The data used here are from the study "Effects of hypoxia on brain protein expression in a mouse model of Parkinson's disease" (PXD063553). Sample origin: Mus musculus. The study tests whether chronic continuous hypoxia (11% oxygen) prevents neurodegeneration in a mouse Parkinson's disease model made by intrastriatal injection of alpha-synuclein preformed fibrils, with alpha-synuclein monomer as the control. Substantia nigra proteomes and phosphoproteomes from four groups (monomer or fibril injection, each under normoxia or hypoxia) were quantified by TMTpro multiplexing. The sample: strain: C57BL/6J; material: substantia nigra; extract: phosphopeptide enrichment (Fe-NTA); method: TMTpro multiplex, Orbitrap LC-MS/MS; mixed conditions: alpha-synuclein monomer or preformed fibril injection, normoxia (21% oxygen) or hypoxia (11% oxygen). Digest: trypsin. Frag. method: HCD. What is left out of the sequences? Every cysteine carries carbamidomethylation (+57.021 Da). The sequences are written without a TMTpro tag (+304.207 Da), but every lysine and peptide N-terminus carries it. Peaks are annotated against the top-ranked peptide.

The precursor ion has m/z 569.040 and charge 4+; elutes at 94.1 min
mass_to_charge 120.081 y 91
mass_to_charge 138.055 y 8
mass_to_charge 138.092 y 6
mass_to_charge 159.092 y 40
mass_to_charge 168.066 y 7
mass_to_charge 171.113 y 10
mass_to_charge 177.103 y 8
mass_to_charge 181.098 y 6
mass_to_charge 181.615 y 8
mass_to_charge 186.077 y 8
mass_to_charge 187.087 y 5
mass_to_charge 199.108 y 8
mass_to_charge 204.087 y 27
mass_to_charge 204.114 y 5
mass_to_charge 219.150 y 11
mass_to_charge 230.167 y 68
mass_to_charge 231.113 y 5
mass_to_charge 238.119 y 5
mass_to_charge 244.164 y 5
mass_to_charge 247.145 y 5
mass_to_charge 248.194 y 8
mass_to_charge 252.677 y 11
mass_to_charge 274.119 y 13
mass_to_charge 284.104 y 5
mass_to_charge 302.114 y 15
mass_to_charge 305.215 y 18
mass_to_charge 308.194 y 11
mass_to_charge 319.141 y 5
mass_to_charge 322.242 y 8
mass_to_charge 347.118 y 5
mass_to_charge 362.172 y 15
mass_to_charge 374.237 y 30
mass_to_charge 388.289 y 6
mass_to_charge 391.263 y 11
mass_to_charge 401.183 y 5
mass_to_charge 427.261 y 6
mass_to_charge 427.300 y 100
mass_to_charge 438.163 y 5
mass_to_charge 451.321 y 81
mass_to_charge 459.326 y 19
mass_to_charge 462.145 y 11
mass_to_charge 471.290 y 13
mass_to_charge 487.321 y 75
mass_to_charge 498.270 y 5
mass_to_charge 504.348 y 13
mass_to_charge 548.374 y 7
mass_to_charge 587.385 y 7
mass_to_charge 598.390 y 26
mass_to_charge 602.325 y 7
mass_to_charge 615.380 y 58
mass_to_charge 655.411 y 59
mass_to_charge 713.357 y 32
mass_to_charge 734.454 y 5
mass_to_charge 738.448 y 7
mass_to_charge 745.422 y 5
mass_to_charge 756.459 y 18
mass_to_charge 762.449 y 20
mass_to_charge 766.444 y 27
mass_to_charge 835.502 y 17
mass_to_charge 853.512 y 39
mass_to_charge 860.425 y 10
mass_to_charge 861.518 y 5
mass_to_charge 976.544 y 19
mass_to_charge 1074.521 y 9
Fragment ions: y1 +K (451.32); y2 +F (598.39); y3 +G (655.41); y4 +T (756.46); y5 +P (853.51); y5^2+ (427.26); b3 +S[Phospho]IQ (713.36); b4 +F (860.43); b6 +VD (1074.52); y4-18 (738.45); y5-18 (835.50); y6-18^2+ (498.27); b2-98 (487.32); b3-98 (615.38); b4-98 (762.45); b5-98 (861.52); b6-98 (976.54); int PT-28 (171.11); int PT-18 (181.10); int PT (199.11); int FV-28 (219.15); int FV (247.15); int DW-28 (274.12); int DW (302.11); int WC (347.12); int FVD (362.17); int VDW (401.18); int DWC (462.15); immonium F (120.08); immonium W (159.09); whole tag (305.22)
Peptide: S[Phospho]IQFVDWCPTGFK
Assignment confidence: 0.99
Modified residues: phosphorylation on S1 | Molecular formula: C90[13C]14H156N19[15N]4O29PS | Calculated monoisotopic mass: 2272.1249 Da | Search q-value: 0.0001 | Observed mass: 2272.131 Da | Order not fixed by the main ion series: S1-Q3, V5-D6, W7-C8